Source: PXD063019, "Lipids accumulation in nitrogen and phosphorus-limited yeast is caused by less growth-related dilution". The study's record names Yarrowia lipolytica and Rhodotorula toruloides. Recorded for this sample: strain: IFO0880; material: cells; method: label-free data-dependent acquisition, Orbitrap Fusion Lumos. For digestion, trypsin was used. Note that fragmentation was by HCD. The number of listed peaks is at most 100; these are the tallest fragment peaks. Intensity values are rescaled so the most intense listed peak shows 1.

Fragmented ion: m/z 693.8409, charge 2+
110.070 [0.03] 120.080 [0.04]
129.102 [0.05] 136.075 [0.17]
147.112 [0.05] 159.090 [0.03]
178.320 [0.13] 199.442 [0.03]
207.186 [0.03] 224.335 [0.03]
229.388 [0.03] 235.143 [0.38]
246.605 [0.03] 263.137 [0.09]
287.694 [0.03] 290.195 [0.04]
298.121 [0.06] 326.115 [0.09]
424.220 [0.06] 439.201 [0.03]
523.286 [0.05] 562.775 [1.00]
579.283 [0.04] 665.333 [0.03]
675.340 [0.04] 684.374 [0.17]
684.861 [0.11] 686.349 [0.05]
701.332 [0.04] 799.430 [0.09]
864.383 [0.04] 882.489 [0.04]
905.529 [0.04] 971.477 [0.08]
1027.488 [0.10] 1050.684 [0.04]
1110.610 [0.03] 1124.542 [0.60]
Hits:
1. YVPC[Nethylmaleimide]LYVYNK 99%
Formula: C67H95N13O17S
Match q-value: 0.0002
Precursor neutral mass: 1385.667 Da
Order not fixed by the main ion series: Y1-V2, Y8-N9
Ion assignments: 129.10: y1-H2O; 136.08: Imm-Y; 147.11: y1; 235.14: a2; 263.14: b2; 298.12: int. PC[Nethylmaleimide]-CO; 326.12: int. PC[Nethylmaleimide]; 424.22: y3; 439.20: int. PC[Nethylmaleimide]L; 523.29: y4; 562.78: y8++; 686.35: y5; 701.33: b5; 799.43: y6; 864.38: b6; 1027.49: y7; 1124.54: y8